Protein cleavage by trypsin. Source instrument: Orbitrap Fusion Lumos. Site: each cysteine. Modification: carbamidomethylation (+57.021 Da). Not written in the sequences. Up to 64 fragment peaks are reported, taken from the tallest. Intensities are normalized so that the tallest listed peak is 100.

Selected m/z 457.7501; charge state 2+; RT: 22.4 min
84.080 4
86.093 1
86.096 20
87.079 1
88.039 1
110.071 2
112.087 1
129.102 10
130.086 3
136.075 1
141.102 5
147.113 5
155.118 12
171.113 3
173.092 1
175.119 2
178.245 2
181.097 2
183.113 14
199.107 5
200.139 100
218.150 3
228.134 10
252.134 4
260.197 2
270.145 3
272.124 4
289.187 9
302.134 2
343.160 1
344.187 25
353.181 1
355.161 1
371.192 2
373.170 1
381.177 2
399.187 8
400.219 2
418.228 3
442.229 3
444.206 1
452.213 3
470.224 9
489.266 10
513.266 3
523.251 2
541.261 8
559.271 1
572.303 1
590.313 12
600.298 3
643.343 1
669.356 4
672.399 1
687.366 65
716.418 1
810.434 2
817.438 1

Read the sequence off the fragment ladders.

Precursor (2+) at m/z 457.7501: neutral mass 913.486 Da.

From a start of water plus a proton (19.018), the y ions read from the C-terminal end:
y1 147.113: +128.095 = K
y2 218.150: +71.037 = A
y3 289.187: +71.037 = A
y4 418.228: +129.041 = E
y5 489.266: +71.038 = A
y6 590.313: +101.047 = T
y7 687.366: +97.053 = P
Last y -> MH+ (whole peptide): 227.13 = a gap, perhaps A + R, or L/I + N, or Q + V

These steps get as far as [gap 227.13]PTAEAAK, leaving the gaps open.

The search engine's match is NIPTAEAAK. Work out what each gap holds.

The gap of 227.13 is NI, calculated 227.127.
Total: 913.487 Da calculated, 913.486 Da from the precursor.

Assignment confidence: 0.99
Fragment ions:
147.113	y1
218.150	y2
289.187	y3
418.228	y4
489.266	y5
590.313	y6
687.366	y7
344.187	y7^2+
228.134	b2
129.102	y1-H2O
130.086	y1-NH3
400.219	y4-H2O
572.303	y6-H2O
669.356	y7-H2O
200.139	a2
171.113	int. PT-CO
173.092	int. TA
181.097	int. PT-H2O
199.107	int. PT
252.134	int. PTA-H2O
270.145	int. PTA
272.124	int. AEA
302.134	int. TAE
343.160	int. AEAA
373.170	int. TAEA
399.187	int. PTAE
470.224	int. PTAEA
541.261	int. PTAEAA
84.080	imm K-NH3
86.096	imm L/I